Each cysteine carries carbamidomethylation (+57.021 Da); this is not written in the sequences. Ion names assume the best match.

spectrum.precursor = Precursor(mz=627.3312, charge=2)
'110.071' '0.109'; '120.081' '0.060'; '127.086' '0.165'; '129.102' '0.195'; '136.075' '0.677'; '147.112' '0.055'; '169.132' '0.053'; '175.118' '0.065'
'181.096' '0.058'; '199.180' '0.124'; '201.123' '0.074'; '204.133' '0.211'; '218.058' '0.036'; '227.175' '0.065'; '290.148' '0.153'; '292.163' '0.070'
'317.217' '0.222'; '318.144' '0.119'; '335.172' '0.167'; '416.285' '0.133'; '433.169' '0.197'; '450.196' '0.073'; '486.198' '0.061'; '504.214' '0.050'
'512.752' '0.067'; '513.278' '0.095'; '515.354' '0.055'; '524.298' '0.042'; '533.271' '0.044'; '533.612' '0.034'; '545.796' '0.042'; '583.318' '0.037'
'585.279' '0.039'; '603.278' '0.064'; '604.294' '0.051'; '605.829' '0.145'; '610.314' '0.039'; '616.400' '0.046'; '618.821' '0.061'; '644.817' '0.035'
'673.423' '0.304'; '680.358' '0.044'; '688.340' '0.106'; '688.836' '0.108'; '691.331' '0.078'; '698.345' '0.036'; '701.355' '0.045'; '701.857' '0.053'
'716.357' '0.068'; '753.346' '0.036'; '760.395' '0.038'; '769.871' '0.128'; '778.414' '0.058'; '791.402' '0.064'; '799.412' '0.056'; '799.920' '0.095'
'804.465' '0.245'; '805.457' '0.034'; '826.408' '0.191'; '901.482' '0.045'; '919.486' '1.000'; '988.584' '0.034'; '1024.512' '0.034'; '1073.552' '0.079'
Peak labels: y9 (919.49) | imm Y (136.08) | y7 (673.42) | y8 (804.47) | y3 (317.22) | y2 (204.13) | b3-NH3 (433.17) | y1-H2O (129.10) | b2 (335.17) | y4 (416.29) | b2-NH3 (318.14) | y10-NH3 (1073.55) | int TV (201.12) | b3 (450.20) | prec-NH3^2+ (618.82) | y1 (147.11) | y5 (515.35) | y6 (616.40) | y9-H2O (901.48) | y10^2+ (545.80)
Hits:
* YK(carb)DMGTVVLGK (fairly confident, 90%)
Monoisotopic mass: 1252.6486 Da | Error: -0.6 ppm | Backbone bonds with an ion: 10 of 10 | Measured neutral mass: 1252.648 Da

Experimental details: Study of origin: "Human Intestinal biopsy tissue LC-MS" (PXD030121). Organism of origin: Homo sapiens. Recorded for this sample: material: colon biopsy tissue; clinical group: severe ulcerative colitis; treatment: none (no infliximab history). The peptides result from digestion with trypsin. How were the spectra acquired? On Orbitrap Exploris 480, using HCD.